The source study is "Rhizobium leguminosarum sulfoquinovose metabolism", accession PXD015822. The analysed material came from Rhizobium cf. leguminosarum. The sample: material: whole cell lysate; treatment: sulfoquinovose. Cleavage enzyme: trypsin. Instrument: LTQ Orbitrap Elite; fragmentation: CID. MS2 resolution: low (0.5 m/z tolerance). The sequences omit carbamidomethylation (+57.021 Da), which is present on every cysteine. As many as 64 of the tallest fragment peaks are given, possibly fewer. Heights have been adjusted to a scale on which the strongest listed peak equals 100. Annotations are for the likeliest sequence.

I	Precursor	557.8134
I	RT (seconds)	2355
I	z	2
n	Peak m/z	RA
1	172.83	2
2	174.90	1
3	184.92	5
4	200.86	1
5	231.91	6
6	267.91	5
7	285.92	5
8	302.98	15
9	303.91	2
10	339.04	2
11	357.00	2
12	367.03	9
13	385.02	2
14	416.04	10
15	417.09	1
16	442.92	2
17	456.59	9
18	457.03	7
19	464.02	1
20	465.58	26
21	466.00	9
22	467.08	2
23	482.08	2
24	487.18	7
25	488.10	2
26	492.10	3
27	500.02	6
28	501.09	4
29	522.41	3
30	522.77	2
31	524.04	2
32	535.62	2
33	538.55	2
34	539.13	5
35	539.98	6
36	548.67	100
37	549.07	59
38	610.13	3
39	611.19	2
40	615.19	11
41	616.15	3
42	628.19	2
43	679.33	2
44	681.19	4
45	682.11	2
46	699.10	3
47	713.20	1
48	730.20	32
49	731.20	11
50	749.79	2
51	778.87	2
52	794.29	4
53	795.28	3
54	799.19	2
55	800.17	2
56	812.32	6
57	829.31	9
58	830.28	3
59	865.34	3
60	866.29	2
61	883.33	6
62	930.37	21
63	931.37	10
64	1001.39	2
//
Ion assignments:
prec-H2O^2: 548.67
y7: 730.20
y9^2: 465.58
y9: 930.37
y3: 302.98
y7 13C: 731.20
y6: 615.19
y4: 416.04
y9 13C: 931.37
y8: 829.31
y9-H2O^2: 456.59
b4-H2O: 367.03
y5: 487.18
b8: 812.32
y2: 231.91
b9: 883.33
b5: 500.02
b3-H2O: 267.91
b2: 184.92
b8-H2O: 794.29
b7-H2O: 681.19
y8 13C: 830.28
b6-H2O: 610.13
b7: 699.10
b9-H2O: 865.34
y6 13C: 616.15
b6: 628.19
y5 13C: 488.10
b4: 385.02
y10: 1001.39
b5-H2O: 482.08
y4 13C: 417.09
Plausible peptides:
1) IATVDQALAGR - near certain, 99%
Chemical formula: C47H83N15O16; Precursor mass error: -1.8 ppm; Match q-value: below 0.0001; Precursor neutral mass: 1113.612 Da